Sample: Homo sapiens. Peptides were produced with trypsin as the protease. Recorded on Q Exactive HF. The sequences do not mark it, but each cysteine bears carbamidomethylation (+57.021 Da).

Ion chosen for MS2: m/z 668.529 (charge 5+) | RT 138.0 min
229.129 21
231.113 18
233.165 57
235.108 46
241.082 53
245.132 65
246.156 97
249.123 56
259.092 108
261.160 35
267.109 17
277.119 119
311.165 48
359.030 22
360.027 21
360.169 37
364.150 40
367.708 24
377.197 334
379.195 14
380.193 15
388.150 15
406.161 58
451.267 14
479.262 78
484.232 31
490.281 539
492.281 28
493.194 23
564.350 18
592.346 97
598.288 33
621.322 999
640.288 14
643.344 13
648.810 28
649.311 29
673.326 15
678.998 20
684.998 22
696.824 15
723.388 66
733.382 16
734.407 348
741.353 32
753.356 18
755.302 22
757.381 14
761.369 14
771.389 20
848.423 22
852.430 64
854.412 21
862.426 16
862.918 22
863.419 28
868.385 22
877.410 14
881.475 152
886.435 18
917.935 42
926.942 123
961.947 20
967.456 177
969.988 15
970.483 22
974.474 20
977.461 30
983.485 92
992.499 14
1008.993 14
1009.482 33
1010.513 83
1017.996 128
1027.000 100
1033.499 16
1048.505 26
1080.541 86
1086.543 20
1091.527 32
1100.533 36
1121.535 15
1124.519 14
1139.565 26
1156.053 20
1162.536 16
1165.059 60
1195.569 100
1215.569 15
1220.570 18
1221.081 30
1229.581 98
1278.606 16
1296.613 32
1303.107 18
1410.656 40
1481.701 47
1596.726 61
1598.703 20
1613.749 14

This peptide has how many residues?
It contains 28 residues.

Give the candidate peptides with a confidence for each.
VIEHIMEDLDTNADKQLSFEEFIMLMAR
Assignment confidence: 99%
Other possibilities: none close

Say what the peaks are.
229.129 is y2-NH3; 233.165 is int. FI-CO; 235.108 is int. SF; 241.082 is int. EE-H2O; 245.132 is int. IM; 246.156 is y2; 249.123 is int. FE-CO; 259.092 is int. EE; 261.160 is int. FI; 267.109 is int. EH; 277.119 is int. FE; 311.165 is y5 2+; 360.169 is y3-NH3; 364.150 is int. SFE; 367.708 is y6 2+; 377.197 is y3; 380.193 is int. IEH; 388.150 is int. FEE-H2O; 406.161 is int. FEE; 451.267 is a4; 479.262 is b4; 484.232 is b8 2+; 490.281 is y4; 493.194 is int. SFEE; 564.350 is a5; 592.346 is b5; 598.288 is b10 2+; 621.322 is y5; 648.810 is b11 2+; 649.311 is b11 2+ 13C; 684.998 is b18 3+; 696.824 is b12-H2O 2+; 723.388 is b6; 734.407 is y6; 741.353 is b13 2+; 852.430 is b7; 862.918 is b15 2+; 863.419 is b15 2+ 13C; 881.475 is y7; 917.935 is b16-H2O 2+; 926.942 is b16 2+; 967.456 is b8; 974.474 is b17-H2O 2+; 983.485 is b17 2+; 992.499 is y8-H2O; 1010.513 is y8; 1017.996 is b18-H2O 2+; 1027.000 is b18 2+; 1080.541 is b9; 1091.527 is b19-H2O 2+; 1100.533 is b19 2+; 1139.565 is y9; 1156.053 is b20-H2O 2+; 1165.059 is b20 2+; 1195.569 is b10; 1220.570 is b21-H2O 2+; 1221.081 is b21-H2O 2+ 13C; 1229.581 is b21 2+; 1278.606 is b11-H2O; 1296.613 is b11; 1303.107 is b22 2+; 1410.656 is b12; 1481.701 is b13; 1596.726 is b14

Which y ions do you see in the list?
y2, y3, y4, y5, y6, y7, y8 and y9.

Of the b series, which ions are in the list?
b4, b5, b6, b7, b8, b9, b10, b11, b12, b13, b14, b15, b16, b17, b18, b19, b20, b21 and b22.

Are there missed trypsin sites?
The sequence shows 1: after K15.

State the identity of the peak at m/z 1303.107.
Ion b22 2+ is the peak at m/z 1303.107: the first 22 residues (VIEHIMEDLDTNADKQLSFEEF), charge 2+.